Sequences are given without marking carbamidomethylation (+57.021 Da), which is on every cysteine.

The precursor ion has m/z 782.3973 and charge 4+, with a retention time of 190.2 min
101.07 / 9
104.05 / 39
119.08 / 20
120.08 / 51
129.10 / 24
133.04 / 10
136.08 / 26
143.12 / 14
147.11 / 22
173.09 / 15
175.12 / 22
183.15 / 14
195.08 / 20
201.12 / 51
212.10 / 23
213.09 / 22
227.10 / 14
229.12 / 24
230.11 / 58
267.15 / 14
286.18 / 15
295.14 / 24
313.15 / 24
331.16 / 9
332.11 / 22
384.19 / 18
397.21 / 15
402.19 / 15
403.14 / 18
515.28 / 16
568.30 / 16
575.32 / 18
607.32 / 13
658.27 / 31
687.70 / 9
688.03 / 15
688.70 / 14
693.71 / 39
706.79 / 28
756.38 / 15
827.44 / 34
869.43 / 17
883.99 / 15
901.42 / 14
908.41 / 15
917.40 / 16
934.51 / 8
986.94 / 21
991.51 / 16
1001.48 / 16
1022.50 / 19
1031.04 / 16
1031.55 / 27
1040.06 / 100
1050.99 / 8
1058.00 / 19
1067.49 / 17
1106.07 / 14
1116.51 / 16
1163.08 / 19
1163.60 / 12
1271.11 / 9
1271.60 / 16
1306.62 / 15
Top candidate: TQTAIASEDMPNTLTEAEKLLTQHENIK (confidence 0.90)
Mods: none | Chemical formula: C132H220N36O49S | Theoretical neutral mass: 3125.5551 Da | Mass error: +1.6 ppm | Intensity explained: 53% | Protein match: Spectrin beta chain, non-erythrocytic 1 (SPTBN1, Q01082) | Protein's organism: Homo sapiens | Neutral mass: 3125.560 Da | Stretches of unproven order: T1-Q2, S7-E8, T15-L21, T22-I27
Peak assignments:
- 1040.06: y18 2+
- 230.11: b2
- 693.71: y18 3+
- 104.05: Imm-M
- 827.44: y14 2+
- 1031.55: y18-NH3 2+
- 129.10: y1-H2O
- 313.15: b3-H2O
- 212.10: b2-H2O
- 213.09: b2-NH3
- 332.11: internal SED
- 147.11: y1
- 1163.08: y20 2+
- 384.19: b4-H2O
- 403.14: internal ASED
- 869.43: y7
- 1031.04: y18-H2O 2+
- 991.51: y17 2+
- 515.28: b5
- 1271.60: y22 2+ iso1
- 917.40: b9
- 568.30: b6-H2O
- 402.19: b4
- 173.09: internal TA
- 286.18: internal TAI
- 883.99: y15 2+
- 1306.62: y23 2+
- 331.16: b3
- 101.07: Imm-Q
- 1271.11: y22 2+
- 934.51: y16 2+

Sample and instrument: The sample material stems from Homo sapiens. The sample: material: colorectal tissue, microdissected cells (FFPE); clinical group: adenoma. Digestion was done with trypsin. Peptide fragmentation: HCD.